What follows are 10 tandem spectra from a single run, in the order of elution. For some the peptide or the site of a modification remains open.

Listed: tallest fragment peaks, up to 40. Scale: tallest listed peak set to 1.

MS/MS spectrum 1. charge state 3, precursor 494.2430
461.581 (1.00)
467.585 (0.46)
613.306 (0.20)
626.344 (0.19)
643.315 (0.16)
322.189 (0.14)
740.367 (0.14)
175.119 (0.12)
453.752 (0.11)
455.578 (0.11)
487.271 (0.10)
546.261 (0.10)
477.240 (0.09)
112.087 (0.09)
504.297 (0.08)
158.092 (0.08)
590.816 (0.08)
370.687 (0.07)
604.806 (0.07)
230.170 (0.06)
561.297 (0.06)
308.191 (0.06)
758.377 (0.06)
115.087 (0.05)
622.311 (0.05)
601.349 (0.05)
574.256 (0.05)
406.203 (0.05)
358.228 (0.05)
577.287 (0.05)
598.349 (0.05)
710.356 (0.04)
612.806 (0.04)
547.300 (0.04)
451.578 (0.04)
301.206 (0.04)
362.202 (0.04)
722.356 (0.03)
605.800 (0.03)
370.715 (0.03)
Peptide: (tmt)-AGERPPS(ph)ASGSR
Probability correct: 99%
Not ruled out: none
Error: +2.5 ppm
Peak identities:
461.581 (1.00) = precursor-H3PO4+++
467.585 (0.46) = unassigned
613.306 (0.20) = unassigned
626.344 (0.19) = b4-NH3
643.315 (0.16) = y7-H3PO4
322.189 (0.14) = b4++
740.367 (0.14) = y8-H3PO4
175.119 (0.12) = y1
453.752 (0.11) = b7-H3PO4++
455.578 (0.11) = unassigned
487.271 (0.10) = b3
546.261 (0.10) = y6-H3PO4
477.240 (0.09) = y5
112.087 (0.09) = immonium R-NH3
504.297 (0.08) = unassigned
158.092 (0.08) = y1-NH3
590.816 (0.08) = unassigned
370.687 (0.07) = y8-H3PO4++
604.806 (0.07) = unassigned
230.170 (0.06) = cleaved tag
561.297 (0.06) = b10-H3PO4++
308.191 (0.06) = unassigned
758.377 (0.06) = unassigned
115.087 (0.05) = unassigned
622.311 (0.05) = unassigned
601.349 (0.05) = unassigned
574.256 (0.05) = unassigned
406.203 (0.05) = y4
358.228 (0.05) = b2
577.287 (0.05) = unassigned
598.349 (0.05) = unassigned
710.356 (0.04) = unassigned
612.806 (0.04) = unassigned
547.300 (0.04) = unassigned
451.578 (0.04) = unassigned
301.206 (0.04) = b1
362.202 (0.04) = b5-NH3++
722.356 (0.03) = unassigned
605.800 (0.03) = unassigned
370.715 (0.03) = b5++

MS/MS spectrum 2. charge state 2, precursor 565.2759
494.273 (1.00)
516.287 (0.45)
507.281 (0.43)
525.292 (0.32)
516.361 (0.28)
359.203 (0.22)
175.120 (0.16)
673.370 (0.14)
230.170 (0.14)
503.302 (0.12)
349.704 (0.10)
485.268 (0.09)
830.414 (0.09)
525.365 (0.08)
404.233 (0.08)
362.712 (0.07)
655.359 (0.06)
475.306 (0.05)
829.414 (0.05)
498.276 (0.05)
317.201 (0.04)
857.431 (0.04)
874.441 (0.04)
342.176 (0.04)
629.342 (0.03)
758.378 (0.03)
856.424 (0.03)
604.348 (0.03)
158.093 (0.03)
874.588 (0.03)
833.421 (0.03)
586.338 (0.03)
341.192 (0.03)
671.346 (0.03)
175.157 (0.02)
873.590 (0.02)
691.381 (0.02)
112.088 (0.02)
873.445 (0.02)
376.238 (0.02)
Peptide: (tmt)-SSVTS(ph)PSR
Probability correct: 98%
Not ruled out: none
Error: -0.6 ppm
Peak identities:
494.273 (1.00) = unassigned
516.287 (0.45) = precursor-H3PO4++
507.281 (0.43) = unassigned
525.292 (0.32) = unassigned
516.361 (0.28) = unassigned
359.203 (0.22) = y3
175.120 (0.16) = y1
673.370 (0.14) = b5-H3PO4
230.170 (0.14) = cleaved tag
503.302 (0.12) = b3
349.704 (0.10) = unassigned
485.268 (0.09) = unassigned
830.414 (0.09) = unassigned
525.365 (0.08) = unassigned
404.233 (0.08) = b2
362.712 (0.07) = unassigned
655.359 (0.06) = unassigned
475.306 (0.05) = a3
829.414 (0.05) = unassigned
498.276 (0.05) = unassigned
317.201 (0.04) = b1
857.431 (0.04) = unassigned
874.441 (0.04) = unassigned
342.176 (0.04) = y3-NH3
629.342 (0.03) = unassigned
758.378 (0.03) = unassigned
856.424 (0.03) = unassigned
604.348 (0.03) = b4
158.093 (0.03) = y1-NH3
874.588 (0.03) = unassigned
833.421 (0.03) = unassigned
586.338 (0.03) = b4-H2O
341.192 (0.03) = y3-H2O
671.346 (0.03) = unassigned
175.157 (0.02) = unassigned
873.590 (0.02) = unassigned
691.381 (0.02) = unassigned
112.088 (0.02) = immonium R-NH3
873.445 (0.02) = unassigned
376.238 (0.02) = a2

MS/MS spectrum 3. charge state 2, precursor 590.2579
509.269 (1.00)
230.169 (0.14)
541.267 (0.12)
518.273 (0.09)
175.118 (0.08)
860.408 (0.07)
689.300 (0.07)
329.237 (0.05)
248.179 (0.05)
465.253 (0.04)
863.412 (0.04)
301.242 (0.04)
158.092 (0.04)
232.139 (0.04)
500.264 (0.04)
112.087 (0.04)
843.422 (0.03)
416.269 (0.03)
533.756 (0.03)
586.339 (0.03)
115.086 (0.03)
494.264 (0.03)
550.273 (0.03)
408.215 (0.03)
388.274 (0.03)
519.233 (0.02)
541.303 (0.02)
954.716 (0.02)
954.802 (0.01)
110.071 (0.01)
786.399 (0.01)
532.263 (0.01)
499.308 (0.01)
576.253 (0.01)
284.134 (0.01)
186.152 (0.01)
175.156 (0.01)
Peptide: (tmt)-VSM(ox)SMS(ph)GR
Probability correct: 50%
Not ruled out: (tmt)-VSM(ox)S(ph)MSGR [45%]
These differ only in where the modification sits.
Peak identities, taking the likeliest candidate:
509.269 (1.00) = unassigned
230.169 (0.14) = cleaved tag
541.267 (0.12) = precursor-H3PO4++
518.273 (0.09) = unassigned
175.118 (0.08) = y1
860.408 (0.07) = unassigned
689.300 (0.07) = unassigned
329.237 (0.05) = b1
248.179 (0.05) = unassigned
465.253 (0.04) = unassigned
863.412 (0.04) = unassigned
301.242 (0.04) = a1
158.092 (0.04) = y1-NH3
232.139 (0.04) = y2
500.264 (0.04) = unassigned
112.087 (0.04) = immonium R-NH3
843.422 (0.03) = unassigned
416.269 (0.03) = b2
533.756 (0.03) = unassigned
586.339 (0.03) = b4-CH4SO
115.086 (0.03) = unassigned
494.264 (0.03) = unassigned
550.273 (0.03) = unassigned
408.215 (0.03) = unassigned
388.274 (0.03) = a2
519.233 (0.02) = y5-H3PO4
541.303 (0.02) = unassigned
954.716 (0.02) = unassigned
954.802 (0.01) = unassigned
110.071 (0.01) = unassigned
786.399 (0.01) = unassigned
532.263 (0.01) = unassigned
499.308 (0.01) = b3-CH4SO
576.253 (0.01) = unassigned
284.134 (0.01) = unassigned
186.152 (0.01) = unassigned
175.156 (0.01) = unassigned

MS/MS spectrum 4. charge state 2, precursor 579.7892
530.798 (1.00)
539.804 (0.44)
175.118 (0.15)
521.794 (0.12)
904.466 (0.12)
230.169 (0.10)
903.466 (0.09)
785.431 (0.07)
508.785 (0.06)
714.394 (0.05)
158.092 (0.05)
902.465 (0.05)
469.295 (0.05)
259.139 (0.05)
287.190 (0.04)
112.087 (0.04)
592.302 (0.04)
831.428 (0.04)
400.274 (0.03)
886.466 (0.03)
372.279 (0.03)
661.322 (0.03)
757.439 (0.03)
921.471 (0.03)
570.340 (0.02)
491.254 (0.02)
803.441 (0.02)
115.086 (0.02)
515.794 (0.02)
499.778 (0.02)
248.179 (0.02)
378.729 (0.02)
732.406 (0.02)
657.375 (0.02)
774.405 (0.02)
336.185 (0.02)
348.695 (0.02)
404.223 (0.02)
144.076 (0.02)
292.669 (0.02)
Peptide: (tmt)-GLS(ph)TSGATR
Probability correct: 99%
Not ruled out: none
Error: -0.5 ppm
Peak identities:
530.798 (1.00) = precursor-H3PO4++
539.804 (0.44) = unassigned
175.118 (0.15) = y1
521.794 (0.12) = unassigned
904.466 (0.12) = unassigned
230.169 (0.10) = cleaved tag
903.466 (0.09) = unassigned
785.431 (0.07) = b7-H3PO4
508.785 (0.06) = unassigned
714.394 (0.05) = b6-H3PO4
158.092 (0.05) = y1-NH3
902.465 (0.05) = unassigned
469.295 (0.05) = b3-H3PO4
259.139 (0.05) = y2-NH3
287.190 (0.04) = b1
112.087 (0.04) = immonium R-NH3
592.302 (0.04) = y6
831.428 (0.04) = unassigned
400.274 (0.03) = b2
886.466 (0.03) = unassigned
372.279 (0.03) = a2
661.322 (0.03) = y7-H3PO4
757.439 (0.03) = unassigned
921.471 (0.03) = unassigned
570.340 (0.02) = b4-H3PO4
491.254 (0.02) = y5
803.441 (0.02) = unassigned
115.086 (0.02) = unassigned
515.794 (0.02) = unassigned
499.778 (0.02) = unassigned
248.179 (0.02) = unassigned
378.729 (0.02) = unassigned
732.406 (0.02) = unassigned
657.375 (0.02) = b5-H3PO4
774.405 (0.02) = y8-H3PO4
336.185 (0.02) = unassigned
348.695 (0.02) = unassigned
404.223 (0.02) = y4
144.076 (0.02) = unassigned
292.669 (0.02) = unassigned

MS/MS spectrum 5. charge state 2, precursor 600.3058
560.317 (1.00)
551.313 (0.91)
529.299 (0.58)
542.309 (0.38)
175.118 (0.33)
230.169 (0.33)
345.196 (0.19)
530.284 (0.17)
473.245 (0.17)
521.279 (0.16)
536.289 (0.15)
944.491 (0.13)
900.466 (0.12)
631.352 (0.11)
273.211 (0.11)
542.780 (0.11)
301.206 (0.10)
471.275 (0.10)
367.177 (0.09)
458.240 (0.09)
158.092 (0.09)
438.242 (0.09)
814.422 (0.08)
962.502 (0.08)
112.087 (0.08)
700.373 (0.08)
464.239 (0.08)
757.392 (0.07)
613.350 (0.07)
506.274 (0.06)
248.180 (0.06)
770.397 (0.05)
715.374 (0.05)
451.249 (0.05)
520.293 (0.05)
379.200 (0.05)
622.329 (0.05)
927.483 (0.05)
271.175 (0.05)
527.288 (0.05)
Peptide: (tmt)-ATS(ph)AASNLR
Probability correct: 90%
Not ruled out: (tmt)-AT(ph)SAASNLR [5%]
These differ only in where the modification sits.
Error: +5.0 ppm
Peak identities, taking the likeliest candidate:
560.317 (1.00) = y5
551.313 (0.91) = precursor-H3PO4++
529.299 (0.58) = unassigned
542.309 (0.38) = b4-H3PO4
175.118 (0.33) = y1
230.169 (0.33) = cleaved tag
345.196 (0.19) = unassigned
530.284 (0.17) = unassigned
473.245 (0.17) = unassigned
521.279 (0.16) = unassigned
536.289 (0.15) = unassigned
944.491 (0.13) = unassigned
900.466 (0.12) = unassigned
631.352 (0.11) = y6
273.211 (0.11) = a1
542.780 (0.11) = unassigned
301.206 (0.10) = b1
471.275 (0.10) = b3-H3PO4
367.177 (0.09) = unassigned
458.240 (0.09) = unassigned
158.092 (0.09) = y1-NH3
438.242 (0.09) = unassigned
814.422 (0.08) = b7-H3PO4
962.502 (0.08) = unassigned
112.087 (0.08) = immonium R-NH3
700.373 (0.08) = b6-H3PO4
464.239 (0.08) = unassigned
757.392 (0.07) = unassigned
613.350 (0.07) = b5-H3PO4
506.274 (0.06) = unassigned
248.180 (0.06) = unassigned
770.397 (0.05) = unassigned
715.374 (0.05) = unassigned
451.249 (0.05) = unassigned
520.293 (0.05) = unassigned
379.200 (0.05) = unassigned
622.329 (0.05) = unassigned
927.483 (0.05) = unassigned
271.175 (0.05) = y2-NH3
527.288 (0.05) = unassigned

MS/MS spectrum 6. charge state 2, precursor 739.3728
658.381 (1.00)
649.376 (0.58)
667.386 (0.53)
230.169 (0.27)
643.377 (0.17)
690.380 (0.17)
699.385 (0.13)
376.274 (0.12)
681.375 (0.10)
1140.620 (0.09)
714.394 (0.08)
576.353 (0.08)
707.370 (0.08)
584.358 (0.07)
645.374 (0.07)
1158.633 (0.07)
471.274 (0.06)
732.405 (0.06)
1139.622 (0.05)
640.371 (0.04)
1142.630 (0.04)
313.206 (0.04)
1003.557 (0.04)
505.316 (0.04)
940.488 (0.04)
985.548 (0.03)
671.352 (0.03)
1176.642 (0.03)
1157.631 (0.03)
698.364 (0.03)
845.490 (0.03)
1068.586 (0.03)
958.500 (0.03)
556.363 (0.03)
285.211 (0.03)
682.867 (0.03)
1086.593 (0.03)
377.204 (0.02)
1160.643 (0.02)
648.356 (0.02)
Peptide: (tmt)-M(ox)GTLSS(ph)AEK(tmt)
Probability correct: 70%
Not ruled out: (tmt)-M(ox)GTLS(ph)SAEK(tmt) [20%]
These differ only in where the modification sits.
Peak identities, taking the likeliest candidate:
658.381 (1.00) = unassigned
649.376 (0.58) = unassigned
667.386 (0.53) = unassigned
230.169 (0.27) = cleaved tag
643.377 (0.17) = unassigned
690.380 (0.17) = precursor-H3PO4++
699.385 (0.13) = unassigned
376.274 (0.12) = y1
681.375 (0.10) = unassigned
1140.620 (0.09) = unassigned
714.394 (0.08) = unassigned
576.353 (0.08) = y3
707.370 (0.08) = precursor-CH4SO++
584.358 (0.07) = b4-CH4SO
645.374 (0.07) = y4-H3PO4
1158.633 (0.07) = unassigned
471.274 (0.06) = b3-CH4SO
732.405 (0.06) = y5-H3PO4
1139.622 (0.05) = unassigned
640.371 (0.04) = unassigned
1142.630 (0.04) = unassigned
313.206 (0.04) = unassigned
1003.557 (0.04) = y8-H3PO4
505.316 (0.04) = y2
940.488 (0.04) = unassigned
985.548 (0.03) = unassigned
671.352 (0.03) = unassigned
1176.642 (0.03) = unassigned
1157.631 (0.03) = unassigned
698.364 (0.03) = unassigned
845.490 (0.03) = y6-H3PO4
1068.586 (0.03) = unassigned
958.500 (0.03) = unassigned
556.363 (0.03) = unassigned
285.211 (0.03) = unassigned
682.867 (0.03) = unassigned
1086.593 (0.03) = unassigned
377.204 (0.02) = b1
1160.643 (0.02) = unassigned
648.356 (0.02) = b4

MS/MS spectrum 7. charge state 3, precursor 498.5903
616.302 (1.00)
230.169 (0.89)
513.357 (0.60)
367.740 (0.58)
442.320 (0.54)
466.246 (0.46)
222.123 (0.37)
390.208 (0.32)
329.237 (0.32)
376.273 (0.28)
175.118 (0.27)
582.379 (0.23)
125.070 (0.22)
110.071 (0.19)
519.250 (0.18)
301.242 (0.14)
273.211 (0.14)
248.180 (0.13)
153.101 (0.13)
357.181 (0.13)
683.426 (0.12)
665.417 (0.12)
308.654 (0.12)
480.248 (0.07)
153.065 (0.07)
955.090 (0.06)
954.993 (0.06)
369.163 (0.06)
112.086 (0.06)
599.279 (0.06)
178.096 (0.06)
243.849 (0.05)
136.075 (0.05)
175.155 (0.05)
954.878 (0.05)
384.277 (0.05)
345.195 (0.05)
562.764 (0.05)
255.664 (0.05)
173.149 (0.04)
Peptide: (tmt)-VLAST(ph)PPEGSAR
Probability correct: 60%
Not ruled out: (tmt)-VLAS(ph)TPPEGSAR [40%]
These differ only in where the modification sits.
Peak identities, taking the likeliest candidate:
616.302 (1.00) = y6
230.169 (0.89) = cleaved tag
513.357 (0.60) = b3
367.740 (0.58) = unassigned
442.320 (0.54) = b2
466.246 (0.46) = unassigned
222.123 (0.37) = unassigned
390.208 (0.32) = y4
329.237 (0.32) = b1
376.273 (0.28) = unassigned
175.118 (0.27) = y1
582.379 (0.23) = b4-H2O
125.070 (0.22) = unassigned
110.071 (0.19) = unassigned
519.250 (0.18) = y5
301.242 (0.14) = a1
273.211 (0.14) = unassigned
248.180 (0.13) = unassigned
153.101 (0.13) = unassigned
357.181 (0.13) = y7++
683.426 (0.12) = b5-H3PO4
665.417 (0.12) = unassigned
308.654 (0.12) = y6++
480.248 (0.07) = unassigned
153.065 (0.07) = unassigned
955.090 (0.06) = unassigned
954.993 (0.06) = unassigned
369.163 (0.06) = unassigned
112.086 (0.06) = immonium R-NH3
599.279 (0.06) = y6-NH3
178.096 (0.06) = unassigned
243.849 (0.05) = unassigned
136.075 (0.05) = unassigned
175.155 (0.05) = unassigned
954.878 (0.05) = unassigned
384.277 (0.05) = unassigned
345.195 (0.05) = unassigned
562.764 (0.05) = unassigned
255.664 (0.05) = unassigned
173.149 (0.04) = unassigned

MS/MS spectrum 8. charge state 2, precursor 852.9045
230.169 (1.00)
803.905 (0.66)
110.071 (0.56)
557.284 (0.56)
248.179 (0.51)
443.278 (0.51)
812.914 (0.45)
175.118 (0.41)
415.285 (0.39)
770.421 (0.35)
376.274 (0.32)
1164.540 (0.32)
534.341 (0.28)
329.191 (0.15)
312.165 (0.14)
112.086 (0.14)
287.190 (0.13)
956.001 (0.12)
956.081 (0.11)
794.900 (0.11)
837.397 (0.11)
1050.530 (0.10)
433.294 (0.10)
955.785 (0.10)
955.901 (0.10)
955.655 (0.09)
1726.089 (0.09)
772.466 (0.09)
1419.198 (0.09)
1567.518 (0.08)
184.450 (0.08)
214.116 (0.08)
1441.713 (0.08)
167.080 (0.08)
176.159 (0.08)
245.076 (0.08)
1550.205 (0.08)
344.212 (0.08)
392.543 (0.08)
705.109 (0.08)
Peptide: (tmt)-GGVPTEPNS(ph)PMPGR
Probability correct: 99%
Not ruled out: none
Error: +2.3 ppm
Peak identities:
230.169 (1.00) = cleaved tag
803.905 (0.66) = precursor-H3PO4++
110.071 (0.56) = unassigned
557.284 (0.56) = y5
248.179 (0.51) = unassigned
443.278 (0.51) = b3
812.914 (0.45) = unassigned
175.118 (0.41) = y1
415.285 (0.39) = a3
770.421 (0.35) = b6
376.274 (0.32) = unassigned
1164.540 (0.32) = y11-H3PO4
534.341 (0.28) = unassigned
329.191 (0.15) = y3
312.165 (0.14) = y3-NH3
112.086 (0.14) = immonium R-NH3
287.190 (0.13) = b1
956.001 (0.12) = unassigned
956.081 (0.11) = unassigned
794.900 (0.11) = unassigned
837.397 (0.11) = y8-H3PO4
1050.530 (0.10) = b9-H3PO4
433.294 (0.10) = unassigned
955.785 (0.10) = unassigned
955.901 (0.10) = unassigned
955.655 (0.09) = unassigned
1726.089 (0.09) = unassigned
772.466 (0.09) = unassigned
1419.198 (0.09) = unassigned
1567.518 (0.08) = unassigned
184.450 (0.08) = unassigned
214.116 (0.08) = unassigned
1441.713 (0.08) = unassigned
167.080 (0.08) = unassigned
176.159 (0.08) = unassigned
245.076 (0.08) = unassigned
1550.205 (0.08) = unassigned
344.212 (0.08) = b2
392.543 (0.08) = unassigned
705.109 (0.08) = unassigned

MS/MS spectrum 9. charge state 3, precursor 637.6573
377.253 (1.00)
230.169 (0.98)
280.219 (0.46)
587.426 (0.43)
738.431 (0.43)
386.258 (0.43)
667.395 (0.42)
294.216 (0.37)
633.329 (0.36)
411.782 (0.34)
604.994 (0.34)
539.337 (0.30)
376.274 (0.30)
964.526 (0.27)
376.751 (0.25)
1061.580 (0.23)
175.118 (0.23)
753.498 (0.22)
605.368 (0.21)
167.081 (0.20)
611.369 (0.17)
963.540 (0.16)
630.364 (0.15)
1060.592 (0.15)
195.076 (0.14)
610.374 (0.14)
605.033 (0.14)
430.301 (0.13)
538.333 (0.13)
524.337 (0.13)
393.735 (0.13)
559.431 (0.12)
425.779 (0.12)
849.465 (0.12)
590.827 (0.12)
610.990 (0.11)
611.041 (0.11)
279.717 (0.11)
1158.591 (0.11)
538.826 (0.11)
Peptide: (tmt)-LTADRPS(ph)LDGAGSSVR
Probability correct: 90%
Not ruled out: none
Error: +2.0 ppm
Peak identities:
377.253 (1.00) = unassigned
230.169 (0.98) = cleaved tag
280.219 (0.46) = unassigned
587.426 (0.43) = unassigned
738.431 (0.43) = unassigned
386.258 (0.43) = unassigned
667.395 (0.42) = unassigned
294.216 (0.37) = unassigned
633.329 (0.36) = y7
411.782 (0.34) = unassigned
604.994 (0.34) = precursor-H3PO4+++
539.337 (0.30) = unassigned
376.274 (0.30) = unassigned
964.526 (0.27) = unassigned
376.751 (0.25) = unassigned
1061.580 (0.23) = unassigned
175.118 (0.23) = y1
753.498 (0.22) = unassigned
605.368 (0.21) = unassigned
167.081 (0.20) = unassigned
611.369 (0.17) = unassigned
963.540 (0.16) = unassigned
630.364 (0.15) = b4
1060.592 (0.15) = unassigned
195.076 (0.14) = unassigned
610.374 (0.14) = unassigned
605.033 (0.14) = unassigned
430.301 (0.13) = unassigned
538.333 (0.13) = unassigned
524.337 (0.13) = unassigned
393.735 (0.13) = b5++
559.431 (0.12) = unassigned
425.779 (0.12) = unassigned
849.465 (0.12) = unassigned
590.827 (0.12) = b9-H3PO4++
610.990 (0.11) = unassigned
611.041 (0.11) = unassigned
279.717 (0.11) = unassigned
1158.591 (0.11) = unassigned
538.826 (0.11) = unassigned

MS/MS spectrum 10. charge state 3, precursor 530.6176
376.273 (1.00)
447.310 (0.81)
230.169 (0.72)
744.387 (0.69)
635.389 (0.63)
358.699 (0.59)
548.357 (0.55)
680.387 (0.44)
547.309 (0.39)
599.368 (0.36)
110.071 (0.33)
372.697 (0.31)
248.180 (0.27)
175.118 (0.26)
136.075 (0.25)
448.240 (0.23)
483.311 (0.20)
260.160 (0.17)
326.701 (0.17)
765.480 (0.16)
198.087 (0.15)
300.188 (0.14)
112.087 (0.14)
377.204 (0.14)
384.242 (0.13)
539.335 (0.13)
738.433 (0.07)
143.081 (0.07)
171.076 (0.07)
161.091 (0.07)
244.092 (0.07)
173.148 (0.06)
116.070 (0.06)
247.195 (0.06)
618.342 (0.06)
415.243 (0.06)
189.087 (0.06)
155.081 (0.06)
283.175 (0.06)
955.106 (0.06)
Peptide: (tmt)-M(ox)AVAS(ph)GLSTAK(tmt)
Probability correct: 99%
Not ruled out: none
Error: +0.5 ppm
Peak identities:
376.273 (1.00) = y1
447.310 (0.81) = y2
230.169 (0.72) = cleaved tag
744.387 (0.69) = b6-H3PO4
635.389 (0.63) = y4
358.699 (0.59) = unassigned
548.357 (0.55) = y3
680.387 (0.44) = unassigned
547.309 (0.39) = b3
599.368 (0.36) = unassigned
110.071 (0.33) = unassigned
372.697 (0.31) = unassigned
248.180 (0.27) = unassigned
175.118 (0.26) = unassigned
136.075 (0.25) = unassigned
448.240 (0.23) = b2
483.311 (0.20) = b3-CH4SO
260.160 (0.17) = unassigned
326.701 (0.17) = unassigned
765.480 (0.16) = unassigned
198.087 (0.15) = unassigned
300.188 (0.14) = unassigned
112.087 (0.14) = unassigned
377.204 (0.14) = b1
384.242 (0.13) = b2-CH4SO
539.335 (0.13) = unassigned
738.433 (0.07) = unassigned
143.081 (0.07) = unassigned
171.076 (0.07) = int(ST-H2O)
161.091 (0.07) = int(ST-CO)
244.092 (0.07) = unassigned
173.148 (0.06) = unassigned
116.070 (0.06) = unassigned
247.195 (0.06) = unassigned
618.342 (0.06) = b4
415.243 (0.06) = unassigned
189.087 (0.06) = int(ST)
155.081 (0.06) = unassigned
283.175 (0.06) = unassigned
955.106 (0.06) = unassigned

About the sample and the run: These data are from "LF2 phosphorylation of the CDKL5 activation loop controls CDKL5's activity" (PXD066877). Sample species: Chlamydomonas reinhardtii. The sample: method: TMT 6-plex, Q Exactive Plus. Digestion: trypsin. Fragmentation used: HCD.